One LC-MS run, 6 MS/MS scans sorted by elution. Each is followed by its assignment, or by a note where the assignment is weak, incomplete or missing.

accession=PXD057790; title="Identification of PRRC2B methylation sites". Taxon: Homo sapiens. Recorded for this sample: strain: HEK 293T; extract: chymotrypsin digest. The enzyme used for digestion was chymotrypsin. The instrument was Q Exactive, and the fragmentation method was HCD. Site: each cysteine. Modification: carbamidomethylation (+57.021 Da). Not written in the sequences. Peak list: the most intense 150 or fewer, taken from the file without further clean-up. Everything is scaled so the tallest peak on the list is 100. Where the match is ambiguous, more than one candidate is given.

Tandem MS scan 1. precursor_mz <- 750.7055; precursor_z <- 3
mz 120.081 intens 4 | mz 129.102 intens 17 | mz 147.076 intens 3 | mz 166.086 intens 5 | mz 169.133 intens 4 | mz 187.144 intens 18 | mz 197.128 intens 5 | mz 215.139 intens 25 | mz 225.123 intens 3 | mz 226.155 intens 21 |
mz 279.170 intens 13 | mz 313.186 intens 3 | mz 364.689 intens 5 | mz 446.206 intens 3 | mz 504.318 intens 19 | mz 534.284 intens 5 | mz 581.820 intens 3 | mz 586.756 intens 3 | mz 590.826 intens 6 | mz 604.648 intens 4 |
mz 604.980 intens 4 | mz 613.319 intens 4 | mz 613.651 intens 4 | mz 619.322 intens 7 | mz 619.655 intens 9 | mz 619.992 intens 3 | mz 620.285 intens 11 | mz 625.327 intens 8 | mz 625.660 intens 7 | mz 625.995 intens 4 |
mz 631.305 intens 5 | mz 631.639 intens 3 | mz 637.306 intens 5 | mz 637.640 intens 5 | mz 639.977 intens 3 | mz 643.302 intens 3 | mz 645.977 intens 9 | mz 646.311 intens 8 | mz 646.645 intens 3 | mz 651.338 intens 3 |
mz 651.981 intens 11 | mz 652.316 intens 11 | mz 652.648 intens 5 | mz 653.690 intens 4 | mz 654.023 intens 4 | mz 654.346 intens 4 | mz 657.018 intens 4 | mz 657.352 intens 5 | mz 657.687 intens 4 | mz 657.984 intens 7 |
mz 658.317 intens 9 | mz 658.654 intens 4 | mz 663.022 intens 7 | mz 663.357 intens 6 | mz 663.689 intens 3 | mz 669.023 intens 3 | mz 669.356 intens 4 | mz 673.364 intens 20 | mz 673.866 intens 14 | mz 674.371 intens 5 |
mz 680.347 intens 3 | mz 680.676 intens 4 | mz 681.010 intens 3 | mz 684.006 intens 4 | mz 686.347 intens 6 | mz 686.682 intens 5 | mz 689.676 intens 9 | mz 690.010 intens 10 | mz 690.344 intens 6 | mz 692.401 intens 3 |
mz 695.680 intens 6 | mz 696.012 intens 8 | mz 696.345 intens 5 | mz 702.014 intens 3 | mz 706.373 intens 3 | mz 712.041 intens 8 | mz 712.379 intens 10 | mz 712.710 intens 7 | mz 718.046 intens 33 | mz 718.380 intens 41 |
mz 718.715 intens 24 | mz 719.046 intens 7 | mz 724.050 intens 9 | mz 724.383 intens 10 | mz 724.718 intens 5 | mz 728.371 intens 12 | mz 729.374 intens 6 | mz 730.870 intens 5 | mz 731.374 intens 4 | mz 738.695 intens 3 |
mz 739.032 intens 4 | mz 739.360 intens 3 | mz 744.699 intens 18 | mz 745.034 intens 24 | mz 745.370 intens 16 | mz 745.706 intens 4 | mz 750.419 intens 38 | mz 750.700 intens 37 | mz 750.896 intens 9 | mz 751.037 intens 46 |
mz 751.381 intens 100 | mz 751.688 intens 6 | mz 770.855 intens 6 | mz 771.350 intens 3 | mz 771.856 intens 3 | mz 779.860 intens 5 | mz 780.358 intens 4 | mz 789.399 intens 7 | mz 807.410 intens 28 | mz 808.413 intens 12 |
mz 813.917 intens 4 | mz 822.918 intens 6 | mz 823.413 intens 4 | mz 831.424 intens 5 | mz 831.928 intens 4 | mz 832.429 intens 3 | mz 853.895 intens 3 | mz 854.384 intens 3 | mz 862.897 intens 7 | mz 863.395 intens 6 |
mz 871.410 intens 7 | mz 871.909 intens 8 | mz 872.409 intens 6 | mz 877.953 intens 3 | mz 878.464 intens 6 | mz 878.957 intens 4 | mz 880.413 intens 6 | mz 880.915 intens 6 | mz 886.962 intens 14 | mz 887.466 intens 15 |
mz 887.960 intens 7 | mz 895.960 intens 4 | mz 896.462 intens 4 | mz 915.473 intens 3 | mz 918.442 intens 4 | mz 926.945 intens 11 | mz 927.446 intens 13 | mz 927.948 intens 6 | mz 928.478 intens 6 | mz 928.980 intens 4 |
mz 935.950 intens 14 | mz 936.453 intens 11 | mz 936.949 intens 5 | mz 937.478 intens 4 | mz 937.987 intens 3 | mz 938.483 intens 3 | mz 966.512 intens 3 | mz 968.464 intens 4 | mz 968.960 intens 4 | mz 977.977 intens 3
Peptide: none found

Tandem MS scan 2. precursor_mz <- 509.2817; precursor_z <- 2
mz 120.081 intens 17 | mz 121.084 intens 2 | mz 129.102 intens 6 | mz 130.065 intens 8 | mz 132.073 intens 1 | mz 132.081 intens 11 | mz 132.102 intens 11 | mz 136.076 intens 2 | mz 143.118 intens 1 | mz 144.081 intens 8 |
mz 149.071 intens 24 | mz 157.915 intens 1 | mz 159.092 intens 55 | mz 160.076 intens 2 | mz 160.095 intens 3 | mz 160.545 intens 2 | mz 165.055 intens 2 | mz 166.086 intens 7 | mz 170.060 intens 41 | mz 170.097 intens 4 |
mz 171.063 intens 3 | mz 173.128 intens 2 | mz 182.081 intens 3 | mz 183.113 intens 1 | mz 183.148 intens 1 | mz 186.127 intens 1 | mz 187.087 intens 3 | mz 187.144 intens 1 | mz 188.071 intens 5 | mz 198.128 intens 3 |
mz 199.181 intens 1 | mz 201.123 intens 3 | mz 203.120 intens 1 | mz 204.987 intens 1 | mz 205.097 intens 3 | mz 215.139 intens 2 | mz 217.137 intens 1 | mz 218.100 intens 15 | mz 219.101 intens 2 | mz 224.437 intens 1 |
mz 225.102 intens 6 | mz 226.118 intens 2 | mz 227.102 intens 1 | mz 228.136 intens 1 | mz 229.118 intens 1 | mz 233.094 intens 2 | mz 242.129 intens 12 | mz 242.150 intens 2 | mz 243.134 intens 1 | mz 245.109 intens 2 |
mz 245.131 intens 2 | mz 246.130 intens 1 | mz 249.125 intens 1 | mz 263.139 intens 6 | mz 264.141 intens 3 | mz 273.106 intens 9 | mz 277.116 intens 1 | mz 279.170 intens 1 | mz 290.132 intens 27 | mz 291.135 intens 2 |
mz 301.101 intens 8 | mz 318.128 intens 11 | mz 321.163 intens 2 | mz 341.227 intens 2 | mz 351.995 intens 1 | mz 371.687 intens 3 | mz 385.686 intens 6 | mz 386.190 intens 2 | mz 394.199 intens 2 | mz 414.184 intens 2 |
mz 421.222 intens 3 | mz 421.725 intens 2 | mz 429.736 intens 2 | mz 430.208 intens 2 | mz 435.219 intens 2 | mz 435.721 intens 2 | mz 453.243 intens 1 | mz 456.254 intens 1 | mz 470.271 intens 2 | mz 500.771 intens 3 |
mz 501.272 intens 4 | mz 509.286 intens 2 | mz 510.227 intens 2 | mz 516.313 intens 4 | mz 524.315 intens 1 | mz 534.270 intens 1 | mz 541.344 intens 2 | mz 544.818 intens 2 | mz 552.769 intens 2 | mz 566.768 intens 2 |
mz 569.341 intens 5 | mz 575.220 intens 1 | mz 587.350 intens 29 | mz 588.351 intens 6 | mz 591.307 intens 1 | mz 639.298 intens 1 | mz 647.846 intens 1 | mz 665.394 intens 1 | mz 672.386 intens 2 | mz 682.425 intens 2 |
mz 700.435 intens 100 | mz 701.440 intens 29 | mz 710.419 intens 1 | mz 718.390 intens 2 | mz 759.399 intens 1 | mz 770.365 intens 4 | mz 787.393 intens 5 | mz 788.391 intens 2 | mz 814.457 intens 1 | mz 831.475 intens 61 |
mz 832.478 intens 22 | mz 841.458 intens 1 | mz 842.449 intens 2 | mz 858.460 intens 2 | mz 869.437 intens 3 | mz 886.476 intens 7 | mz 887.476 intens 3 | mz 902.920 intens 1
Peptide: WMLAREVL
ID confidence: 99%
Annotated peaks:
y6 700.435
y7 831.475
imm. W 159.092
y5 587.350
y6 iso1 701.440
a2 290.132
y7 iso1 832.478
y1 132.102
b2 318.128
b6-NH3^2+ 385.686
y5 iso1 588.351
y5-H2O 569.341
b6 787.393
b6-NH3 770.365
y4 516.313
internal EV-CO 201.123
b7-NH3 869.437
imm. W iso1 160.095
parent-NH3^2+ 500.771
internal LAR 341.227
b6 iso1 788.391
b5-NH3^2+ 321.163
b6-NH3^2+ iso1 386.190
b7-NH3^2+ 435.219
a2 iso1 291.135
internal LARE 470.271
b6^2+ 394.199
y6-H2O 682.425
b7-NH3^2+ iso1 435.721
internal ML 245.131
y7-NH3 814.457
internal EV 229.118
a6 759.399
internal ML-CO 217.137
internal AREV 456.254

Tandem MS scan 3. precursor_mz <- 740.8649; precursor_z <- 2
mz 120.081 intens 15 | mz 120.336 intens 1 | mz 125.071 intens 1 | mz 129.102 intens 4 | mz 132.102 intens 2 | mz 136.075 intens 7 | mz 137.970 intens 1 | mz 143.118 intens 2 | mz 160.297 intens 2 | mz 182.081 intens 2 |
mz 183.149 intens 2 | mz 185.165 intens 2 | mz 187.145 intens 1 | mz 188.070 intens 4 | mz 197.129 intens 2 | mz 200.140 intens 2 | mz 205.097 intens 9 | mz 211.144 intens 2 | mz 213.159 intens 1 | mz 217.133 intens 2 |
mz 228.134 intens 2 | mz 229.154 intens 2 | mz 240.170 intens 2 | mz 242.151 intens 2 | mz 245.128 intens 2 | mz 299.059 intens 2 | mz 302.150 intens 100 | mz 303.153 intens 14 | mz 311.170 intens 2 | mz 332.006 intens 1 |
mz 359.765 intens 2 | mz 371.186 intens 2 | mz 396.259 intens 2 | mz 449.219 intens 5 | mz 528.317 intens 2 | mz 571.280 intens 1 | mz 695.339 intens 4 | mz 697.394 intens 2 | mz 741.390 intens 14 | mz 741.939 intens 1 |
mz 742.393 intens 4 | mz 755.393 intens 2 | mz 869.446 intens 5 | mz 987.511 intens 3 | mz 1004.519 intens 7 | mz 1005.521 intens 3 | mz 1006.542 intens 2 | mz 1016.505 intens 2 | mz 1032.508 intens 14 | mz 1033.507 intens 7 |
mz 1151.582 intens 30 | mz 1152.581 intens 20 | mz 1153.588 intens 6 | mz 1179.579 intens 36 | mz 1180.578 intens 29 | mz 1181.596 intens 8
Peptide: GIGRLEDQYFPW
ID confidence: 90%
Annotated peaks:
y2 302.150
b10 1179.579
a10 1151.582
b10 iso1 1180.578
a10 iso1 1152.581
imm. F 120.081
y2 iso1 303.153
b9 1032.508
y1 205.097
imm. Y 136.075
b9 iso1 1033.507
a9 1004.519
a10 iso2 1153.588
b8 869.446
y3 449.219
a9 iso1 1005.521
internal FP-CO 217.133
a3 200.140
b3 228.134
internal FP 245.128
a2 143.118

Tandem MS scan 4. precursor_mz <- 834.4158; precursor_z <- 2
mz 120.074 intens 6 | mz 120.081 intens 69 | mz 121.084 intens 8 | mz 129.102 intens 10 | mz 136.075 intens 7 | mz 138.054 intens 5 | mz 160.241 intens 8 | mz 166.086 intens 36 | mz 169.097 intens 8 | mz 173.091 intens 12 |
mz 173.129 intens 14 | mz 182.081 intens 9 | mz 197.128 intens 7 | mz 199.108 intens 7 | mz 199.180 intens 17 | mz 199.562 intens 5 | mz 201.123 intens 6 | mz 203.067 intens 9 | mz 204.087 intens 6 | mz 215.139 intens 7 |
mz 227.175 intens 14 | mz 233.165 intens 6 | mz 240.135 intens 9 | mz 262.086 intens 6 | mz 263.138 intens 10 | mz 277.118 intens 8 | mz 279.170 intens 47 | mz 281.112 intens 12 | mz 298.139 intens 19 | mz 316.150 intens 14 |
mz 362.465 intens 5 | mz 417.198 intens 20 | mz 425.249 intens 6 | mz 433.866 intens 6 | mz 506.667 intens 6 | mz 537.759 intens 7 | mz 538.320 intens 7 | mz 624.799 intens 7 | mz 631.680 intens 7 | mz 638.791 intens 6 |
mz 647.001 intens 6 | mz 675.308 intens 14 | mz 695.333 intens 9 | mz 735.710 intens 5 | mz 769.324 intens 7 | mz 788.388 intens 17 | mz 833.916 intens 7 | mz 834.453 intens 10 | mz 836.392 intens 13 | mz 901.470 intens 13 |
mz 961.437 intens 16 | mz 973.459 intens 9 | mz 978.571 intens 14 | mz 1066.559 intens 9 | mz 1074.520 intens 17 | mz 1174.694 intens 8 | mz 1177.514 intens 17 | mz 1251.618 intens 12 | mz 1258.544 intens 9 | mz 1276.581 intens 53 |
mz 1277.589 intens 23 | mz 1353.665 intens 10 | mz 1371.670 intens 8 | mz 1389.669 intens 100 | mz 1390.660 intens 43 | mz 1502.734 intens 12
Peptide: DSLTGQPHPEDVLLF
ID confidence: 99%
Annotated peaks:
b13 1389.669
imm. F 120.081
b12 1276.581
y2 279.170
y1 166.086
b12 iso1 1277.589
b4 417.198
b3-H2O 298.139
b11 1177.514
internal LL-CO 199.180
b3 316.150
internal SL-CO 173.129
internal LL 227.175
internal PHPEDV 675.308
b8 836.392
b14 1502.734
y11 1251.618
y9 1066.559
b13^2+ 695.333
b2 203.067
b13-H2O 1371.670
imm. F iso1 121.084
internal LT-H2O 197.128
internal LT 215.139
b12^2+ 638.791
internal SL 201.123

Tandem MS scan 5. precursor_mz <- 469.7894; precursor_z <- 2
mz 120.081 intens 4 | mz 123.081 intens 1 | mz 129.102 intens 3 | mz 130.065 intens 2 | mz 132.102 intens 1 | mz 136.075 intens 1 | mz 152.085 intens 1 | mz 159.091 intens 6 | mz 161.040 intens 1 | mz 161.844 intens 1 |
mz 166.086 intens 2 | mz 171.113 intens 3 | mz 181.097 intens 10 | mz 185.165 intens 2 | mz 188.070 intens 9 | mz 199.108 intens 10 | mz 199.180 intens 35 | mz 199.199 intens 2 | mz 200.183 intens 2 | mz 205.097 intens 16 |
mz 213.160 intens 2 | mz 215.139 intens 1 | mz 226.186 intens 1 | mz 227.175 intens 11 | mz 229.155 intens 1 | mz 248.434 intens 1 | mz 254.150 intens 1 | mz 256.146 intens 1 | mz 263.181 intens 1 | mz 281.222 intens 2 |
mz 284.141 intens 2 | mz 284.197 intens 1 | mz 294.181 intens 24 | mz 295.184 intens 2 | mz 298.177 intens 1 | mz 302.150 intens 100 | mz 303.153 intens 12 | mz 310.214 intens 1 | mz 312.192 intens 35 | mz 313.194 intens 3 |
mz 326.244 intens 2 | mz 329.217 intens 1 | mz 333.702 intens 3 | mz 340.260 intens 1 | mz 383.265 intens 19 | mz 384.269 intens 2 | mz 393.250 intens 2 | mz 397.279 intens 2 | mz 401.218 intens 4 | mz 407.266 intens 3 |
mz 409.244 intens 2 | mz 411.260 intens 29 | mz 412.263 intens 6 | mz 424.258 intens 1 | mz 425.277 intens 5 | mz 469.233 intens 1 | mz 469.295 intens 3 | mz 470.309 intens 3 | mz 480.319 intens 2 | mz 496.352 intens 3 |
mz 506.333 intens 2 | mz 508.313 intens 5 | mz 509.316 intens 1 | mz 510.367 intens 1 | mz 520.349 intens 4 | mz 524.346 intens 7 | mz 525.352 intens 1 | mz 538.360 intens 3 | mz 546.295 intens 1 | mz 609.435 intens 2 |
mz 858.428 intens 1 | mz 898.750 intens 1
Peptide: ILPTLVPW
ID confidence: 90%
Annotated peaks:
y2 302.150
a2 199.180
internal LPT 312.192
internal PTLV 411.260
internal LPT-H2O 294.181
y1 205.097
y2 iso1 303.153
b2 227.175
internal PT-H2O 181.097
internal PT 199.108
internal PTLV iso1 412.263
imm. W 159.091
internal PTLVP 508.313
b4 425.277
y3 401.218
b5-H2O 520.349
b4-H2O 407.266
internal LPT iso1 313.194
internal PT-CO 171.113
b5 538.360
internal LV 213.160
a2 iso1 200.183
y2-H2O 284.141
internal LV-CO 185.165
internal LPT-H2O iso1 295.184
a4 397.279
internal TL 215.139
internal LVP 310.214
a5 510.367
internal PTLVP iso1 509.316

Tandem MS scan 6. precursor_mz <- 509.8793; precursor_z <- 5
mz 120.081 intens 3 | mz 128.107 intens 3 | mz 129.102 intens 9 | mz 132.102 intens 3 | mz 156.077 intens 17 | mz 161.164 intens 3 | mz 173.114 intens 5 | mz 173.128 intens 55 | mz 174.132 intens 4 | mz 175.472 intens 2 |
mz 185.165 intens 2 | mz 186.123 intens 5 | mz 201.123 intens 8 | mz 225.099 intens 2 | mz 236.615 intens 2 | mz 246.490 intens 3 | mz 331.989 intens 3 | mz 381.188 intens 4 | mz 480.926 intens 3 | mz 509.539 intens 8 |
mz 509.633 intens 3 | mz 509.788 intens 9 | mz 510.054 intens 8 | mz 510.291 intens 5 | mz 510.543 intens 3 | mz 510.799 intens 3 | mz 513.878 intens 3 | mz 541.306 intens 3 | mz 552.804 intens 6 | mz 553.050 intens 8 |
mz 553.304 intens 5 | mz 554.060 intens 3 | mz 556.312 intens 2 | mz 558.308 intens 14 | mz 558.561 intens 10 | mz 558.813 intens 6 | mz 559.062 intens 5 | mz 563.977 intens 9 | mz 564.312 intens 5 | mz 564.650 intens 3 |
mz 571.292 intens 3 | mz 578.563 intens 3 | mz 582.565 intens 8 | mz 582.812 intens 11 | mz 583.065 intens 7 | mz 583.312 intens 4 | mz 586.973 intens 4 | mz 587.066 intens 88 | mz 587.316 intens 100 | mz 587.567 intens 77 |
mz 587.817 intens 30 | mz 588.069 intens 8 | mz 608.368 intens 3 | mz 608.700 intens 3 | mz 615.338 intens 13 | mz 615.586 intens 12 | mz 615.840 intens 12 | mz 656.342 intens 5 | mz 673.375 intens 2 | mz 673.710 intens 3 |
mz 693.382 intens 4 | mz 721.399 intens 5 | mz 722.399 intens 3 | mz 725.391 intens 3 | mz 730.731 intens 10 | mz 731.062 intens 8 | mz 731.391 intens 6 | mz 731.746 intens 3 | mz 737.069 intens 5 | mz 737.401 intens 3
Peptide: no peptide assigned